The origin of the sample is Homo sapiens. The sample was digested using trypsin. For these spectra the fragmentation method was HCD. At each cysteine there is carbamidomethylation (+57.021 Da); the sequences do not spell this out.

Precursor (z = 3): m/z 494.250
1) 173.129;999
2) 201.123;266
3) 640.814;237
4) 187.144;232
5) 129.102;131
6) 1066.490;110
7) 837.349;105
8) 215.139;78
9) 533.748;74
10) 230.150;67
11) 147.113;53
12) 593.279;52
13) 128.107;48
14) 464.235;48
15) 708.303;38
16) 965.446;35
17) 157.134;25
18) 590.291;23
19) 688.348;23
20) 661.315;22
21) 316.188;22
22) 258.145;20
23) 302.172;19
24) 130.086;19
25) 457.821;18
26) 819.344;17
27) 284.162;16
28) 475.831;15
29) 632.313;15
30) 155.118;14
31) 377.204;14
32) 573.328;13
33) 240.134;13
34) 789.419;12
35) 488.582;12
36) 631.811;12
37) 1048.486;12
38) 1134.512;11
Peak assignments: 129.102: y_1-H2O, 130.086: y_1-NH3, 147.113: y_1, 173.129: a_2, 187.144: internal TI-CO, 201.123: b_2, 215.139: internal TI, 230.150: internal TK, 258.145: y_2-H2O, 284.162: b_3-H2O, 302.172: b_3, 316.188: internal TIT, 377.204: y_3, 464.235: y_4, 533.748: y_9(2+), 590.291: y_10(2+), 593.279: y_5, 631.811: y_11-H2O(2+), 632.313: y_11-H2O(2+) iso1, 640.814: y_11(2+), 708.303: y_6, 819.344: y_7-H2O, 837.349: y_7, 965.446: y_8, 1048.486: y_9-H2O, 1066.490: y_9
Possible identities:
  TVTITKEDESTEK	0.99
Mods: none | Calculated mass: 1479.7304 Da | Matched intensity: 92% | Backbone bonds with an ion: 10 of 12 | Protein: E3 ubiquitin-protein ligase RAD18 (RAD18, Q9NS91) | Position in protein: 371-383 | Organism: Homo sapiens | Residues whose order the peaks leave open: T1-V2, T11-E12